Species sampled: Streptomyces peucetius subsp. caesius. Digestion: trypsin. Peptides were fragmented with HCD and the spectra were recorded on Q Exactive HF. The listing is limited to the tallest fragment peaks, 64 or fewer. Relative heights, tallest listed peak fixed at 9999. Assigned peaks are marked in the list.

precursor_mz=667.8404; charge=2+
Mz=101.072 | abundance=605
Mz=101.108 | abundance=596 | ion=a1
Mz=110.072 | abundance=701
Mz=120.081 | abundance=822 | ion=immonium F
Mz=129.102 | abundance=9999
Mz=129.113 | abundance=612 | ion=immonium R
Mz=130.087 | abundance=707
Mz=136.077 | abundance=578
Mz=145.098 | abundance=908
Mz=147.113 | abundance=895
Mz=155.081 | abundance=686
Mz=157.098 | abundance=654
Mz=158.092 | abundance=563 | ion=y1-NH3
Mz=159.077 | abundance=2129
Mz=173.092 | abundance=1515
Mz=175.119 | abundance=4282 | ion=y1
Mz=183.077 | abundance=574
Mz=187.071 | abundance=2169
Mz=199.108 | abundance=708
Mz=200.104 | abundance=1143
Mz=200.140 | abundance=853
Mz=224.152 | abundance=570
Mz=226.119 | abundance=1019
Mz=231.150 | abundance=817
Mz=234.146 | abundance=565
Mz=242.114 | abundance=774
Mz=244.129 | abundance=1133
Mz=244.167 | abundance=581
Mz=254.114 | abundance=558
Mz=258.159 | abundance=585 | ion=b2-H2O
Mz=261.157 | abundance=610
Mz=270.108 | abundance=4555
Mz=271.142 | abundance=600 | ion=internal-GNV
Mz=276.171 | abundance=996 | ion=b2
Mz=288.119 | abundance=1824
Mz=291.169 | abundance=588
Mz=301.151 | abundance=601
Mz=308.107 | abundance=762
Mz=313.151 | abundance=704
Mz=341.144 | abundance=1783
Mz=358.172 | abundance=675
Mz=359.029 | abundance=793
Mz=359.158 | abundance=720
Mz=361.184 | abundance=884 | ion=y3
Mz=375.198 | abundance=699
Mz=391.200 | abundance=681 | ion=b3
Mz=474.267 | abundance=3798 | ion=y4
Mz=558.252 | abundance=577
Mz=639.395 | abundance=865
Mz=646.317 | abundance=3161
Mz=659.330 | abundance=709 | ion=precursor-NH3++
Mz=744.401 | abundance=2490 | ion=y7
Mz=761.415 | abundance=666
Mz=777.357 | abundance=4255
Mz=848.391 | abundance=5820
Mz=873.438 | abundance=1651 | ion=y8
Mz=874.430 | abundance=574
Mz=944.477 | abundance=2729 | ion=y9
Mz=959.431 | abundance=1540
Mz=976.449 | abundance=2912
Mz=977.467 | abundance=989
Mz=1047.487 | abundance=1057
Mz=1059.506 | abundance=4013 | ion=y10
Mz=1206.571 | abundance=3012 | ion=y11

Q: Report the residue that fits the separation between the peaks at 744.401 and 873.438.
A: A gap of 129.037 fits glutamate (E), residue mass 129.043.

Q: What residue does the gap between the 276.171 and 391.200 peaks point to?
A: Gap 115.029: aspartate (D), residue mass 115.027.

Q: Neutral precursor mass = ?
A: 1333.666 Da, found by subtracting 1.00728 from the m/z and multiplying the difference by 2.

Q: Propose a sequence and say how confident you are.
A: KFDAEGNVIGER
Posterior probability: 0.99
Apparently also in the isolation window: DATAQAMGDVAER (2+, m/z 667.81): b2 187.071, b3 288.119, b4 359.158, y3 375.198, b6 558.252, y6 646.317, y7 777.357, y8 848.391, y9 976.449, y10 1047.487